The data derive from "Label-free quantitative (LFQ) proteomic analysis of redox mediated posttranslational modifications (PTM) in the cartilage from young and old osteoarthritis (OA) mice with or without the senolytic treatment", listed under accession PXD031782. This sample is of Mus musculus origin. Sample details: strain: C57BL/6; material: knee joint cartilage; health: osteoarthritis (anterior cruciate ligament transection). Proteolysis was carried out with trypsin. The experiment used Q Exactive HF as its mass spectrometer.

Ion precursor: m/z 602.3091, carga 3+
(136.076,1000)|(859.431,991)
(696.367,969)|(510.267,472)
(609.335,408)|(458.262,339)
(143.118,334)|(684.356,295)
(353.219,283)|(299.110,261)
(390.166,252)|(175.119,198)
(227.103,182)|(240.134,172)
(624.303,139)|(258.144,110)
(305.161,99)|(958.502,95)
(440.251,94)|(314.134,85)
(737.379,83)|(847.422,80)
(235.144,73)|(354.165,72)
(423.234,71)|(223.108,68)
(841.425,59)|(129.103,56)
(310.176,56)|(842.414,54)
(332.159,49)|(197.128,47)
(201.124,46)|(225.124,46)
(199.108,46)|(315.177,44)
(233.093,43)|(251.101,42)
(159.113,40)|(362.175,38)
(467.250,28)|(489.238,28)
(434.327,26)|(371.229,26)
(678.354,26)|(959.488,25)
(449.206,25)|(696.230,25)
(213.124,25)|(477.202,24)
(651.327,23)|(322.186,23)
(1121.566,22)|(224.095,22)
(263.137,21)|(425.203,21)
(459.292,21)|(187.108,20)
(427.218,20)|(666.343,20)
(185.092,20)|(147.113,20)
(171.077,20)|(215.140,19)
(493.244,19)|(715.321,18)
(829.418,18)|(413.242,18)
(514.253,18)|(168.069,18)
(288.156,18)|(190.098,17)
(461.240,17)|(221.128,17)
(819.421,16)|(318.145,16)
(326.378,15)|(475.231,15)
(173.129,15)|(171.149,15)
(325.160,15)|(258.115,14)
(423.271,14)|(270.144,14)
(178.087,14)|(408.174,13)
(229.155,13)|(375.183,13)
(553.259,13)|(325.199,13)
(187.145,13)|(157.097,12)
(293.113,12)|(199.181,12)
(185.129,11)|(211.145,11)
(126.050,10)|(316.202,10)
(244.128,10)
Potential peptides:
- [Carbamidomethyl]-ISLSPEYVYSVSTFR [likely, 75%]
Observed mass: 1803.905 Da
Annotation:
m/z 136.076: imm. Y
m/z 143.118: a1
m/z 157.097: internal SP-CO
m/z 159.113: internal SV-CO
m/z 173.129: internal SL-CO
m/z 175.119: y1
m/z 185.092: internal SP
m/z 187.108: internal SV
m/z 199.108: internal PE-CO
m/z 201.124: internal SL
m/z 223.108: internal YS-CO
m/z 227.103: internal PE
m/z 233.093: internal YS-H2O
m/z 235.144: internal YV-CO
m/z 240.134: b2-H2O
m/z 251.101: internal YS
m/z 258.144: b2
m/z 263.137: internal YV
m/z 270.144: internal SLS-H2O
m/z 288.156: internal SLS
m/z 293.113: internal EY
m/z 305.161: y2-NH3
m/z 314.134: internal SPE
m/z 322.186: y2
m/z 353.219: b3-H2O
m/z 371.229: b3
m/z 390.166: internal PEY
m/z 423.234: y3
m/z 427.218: internal LSPE
m/z 440.251: b4-H2O
m/z 458.262: b4
m/z 477.202: internal SPEY
m/z 489.238: internal PEYV
m/z 493.244: y4-NH3
m/z 510.267: y4
m/z 609.335: y5
m/z 666.343: b6-H2O
m/z 678.354: y6-H2O
m/z 684.356: b6
m/z 696.367: y6
m/z 819.421: a7
m/z 829.418: b7-H2O
m/z 841.425: y7-H2O
m/z 842.414: y7-NH3
m/z 847.422: b7
m/z 859.431: y7
m/z 958.502: y8
m/z 1121.566: y9